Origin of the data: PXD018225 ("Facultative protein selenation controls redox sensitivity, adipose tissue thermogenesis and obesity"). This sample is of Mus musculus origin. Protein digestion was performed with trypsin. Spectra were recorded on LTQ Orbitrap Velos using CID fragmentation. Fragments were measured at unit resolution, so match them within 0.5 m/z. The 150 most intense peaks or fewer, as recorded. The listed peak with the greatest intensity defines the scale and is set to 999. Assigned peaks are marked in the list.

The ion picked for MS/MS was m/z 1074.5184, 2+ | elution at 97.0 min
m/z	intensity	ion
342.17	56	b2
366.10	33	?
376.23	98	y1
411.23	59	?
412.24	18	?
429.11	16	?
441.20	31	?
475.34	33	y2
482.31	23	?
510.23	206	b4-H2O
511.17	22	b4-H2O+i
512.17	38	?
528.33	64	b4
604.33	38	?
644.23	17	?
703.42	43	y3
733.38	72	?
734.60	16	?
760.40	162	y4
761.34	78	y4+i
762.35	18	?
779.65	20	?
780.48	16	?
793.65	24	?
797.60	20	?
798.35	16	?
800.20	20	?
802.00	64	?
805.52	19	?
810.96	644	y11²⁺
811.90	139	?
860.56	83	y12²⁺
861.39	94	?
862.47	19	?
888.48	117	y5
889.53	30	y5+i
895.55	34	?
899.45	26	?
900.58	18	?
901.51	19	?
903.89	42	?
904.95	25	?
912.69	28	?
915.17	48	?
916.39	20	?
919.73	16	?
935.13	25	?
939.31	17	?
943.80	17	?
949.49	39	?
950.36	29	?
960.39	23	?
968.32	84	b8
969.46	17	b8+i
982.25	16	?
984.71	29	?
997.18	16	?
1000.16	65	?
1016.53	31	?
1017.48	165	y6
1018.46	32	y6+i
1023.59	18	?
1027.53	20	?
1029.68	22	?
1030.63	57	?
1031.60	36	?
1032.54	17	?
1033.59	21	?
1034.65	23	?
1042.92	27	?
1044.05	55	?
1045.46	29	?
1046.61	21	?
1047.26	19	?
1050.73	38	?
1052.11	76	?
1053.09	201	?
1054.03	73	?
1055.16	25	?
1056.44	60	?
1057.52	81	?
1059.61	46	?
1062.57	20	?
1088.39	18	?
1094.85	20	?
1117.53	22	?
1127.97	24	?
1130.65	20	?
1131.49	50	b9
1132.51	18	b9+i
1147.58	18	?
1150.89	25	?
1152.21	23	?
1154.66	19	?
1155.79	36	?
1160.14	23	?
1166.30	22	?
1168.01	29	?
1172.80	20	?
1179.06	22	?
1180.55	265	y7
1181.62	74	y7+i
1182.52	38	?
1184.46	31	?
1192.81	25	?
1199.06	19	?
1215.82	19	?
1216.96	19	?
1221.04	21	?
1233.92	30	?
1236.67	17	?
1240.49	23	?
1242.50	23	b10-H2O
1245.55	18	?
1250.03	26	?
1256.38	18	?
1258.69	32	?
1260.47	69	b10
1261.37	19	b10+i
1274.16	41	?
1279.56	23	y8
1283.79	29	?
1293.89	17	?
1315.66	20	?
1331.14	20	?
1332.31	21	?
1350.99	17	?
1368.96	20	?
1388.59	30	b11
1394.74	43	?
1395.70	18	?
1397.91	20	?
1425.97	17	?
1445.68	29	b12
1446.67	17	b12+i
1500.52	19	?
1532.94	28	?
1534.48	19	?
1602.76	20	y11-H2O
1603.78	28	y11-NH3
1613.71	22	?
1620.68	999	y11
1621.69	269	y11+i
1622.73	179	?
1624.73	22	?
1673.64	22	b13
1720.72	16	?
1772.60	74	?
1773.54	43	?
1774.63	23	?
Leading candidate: C[Nethylmaleimide]ISVPEDVYEQGC[Nethylmaleimide]VK[TMT6plex]
Match confidence: 99%
Alternative assignments: none close
Modifications: N-ethylmaleimide on C1, N-ethylmaleimide on C13 and a TMT 6/10/11-plex tag on K15
Formula: C91[13C]4H147N20[15N]O31S2
Theoretical neutral mass: 2147.0118 Da
Share of listed intensity explained: 51%
Bonds covered: 11 of 14
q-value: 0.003
Source protein: Acetyl-CoA carboxylase 2 (Acacb, E9Q4Z2)
Residues: 411-425
Taxon: Mus musculus
Precursor neutral mass: 2147.022 Da